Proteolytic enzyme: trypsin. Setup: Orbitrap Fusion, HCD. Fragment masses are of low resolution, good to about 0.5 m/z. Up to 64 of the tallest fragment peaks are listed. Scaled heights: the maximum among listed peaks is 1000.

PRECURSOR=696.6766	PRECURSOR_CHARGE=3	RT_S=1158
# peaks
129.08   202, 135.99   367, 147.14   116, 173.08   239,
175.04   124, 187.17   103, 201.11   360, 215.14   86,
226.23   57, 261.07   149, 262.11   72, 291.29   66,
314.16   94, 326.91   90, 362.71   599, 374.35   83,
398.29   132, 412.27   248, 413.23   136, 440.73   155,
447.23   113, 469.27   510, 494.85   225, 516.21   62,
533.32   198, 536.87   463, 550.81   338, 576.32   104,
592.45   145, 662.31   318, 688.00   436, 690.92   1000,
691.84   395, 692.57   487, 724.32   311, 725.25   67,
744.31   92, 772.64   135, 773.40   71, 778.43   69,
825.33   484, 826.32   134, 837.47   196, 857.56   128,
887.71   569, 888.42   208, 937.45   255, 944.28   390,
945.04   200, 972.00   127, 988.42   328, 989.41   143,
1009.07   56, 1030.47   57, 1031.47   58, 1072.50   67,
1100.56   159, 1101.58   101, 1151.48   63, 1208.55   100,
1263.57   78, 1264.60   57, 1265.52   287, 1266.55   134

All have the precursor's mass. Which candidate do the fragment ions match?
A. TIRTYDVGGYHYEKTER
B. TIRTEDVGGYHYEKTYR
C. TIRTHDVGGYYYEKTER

Option C, TIRTHDVGGYYYEKTER. Matched b and y ions stand at 9 for A, 5 for B and 22 for C.

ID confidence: confident, 99%
Fragment assignments: {"imm(Y)": 135.99, "y1": 175.04, "a2": 187.17, "b2": 215.14, "b6 2+": 362.71, "b7 2+": 412.27, "b8 2+": 440.73, "b9 2+": 469.27, "y7 2+": 494.85, "y4-NH3": 516.21, "y4": 533.32, "b10 2+": 550.81, "y8 2+": 576.32, "y5": 662.31, "precursor-H2O 3+": 690.92, "b6": 724.32, "b6 isotope": 725.25, "b13 2+": 778.43, "y6": 825.33, "y6 isotope": 826.32, "b9 or y15 2+": 937.45, "y7": 988.42, "y7 isotope": 989.41, "a10": 1072.50, "b10": 1100.56, "b10 isotope": 1101.58, "y8": 1151.48, "y9": 1208.55, "b11": 1263.57, "b11 isotope": 1264.60, "y10": 1265.52, "y10 isotope": 1266.55}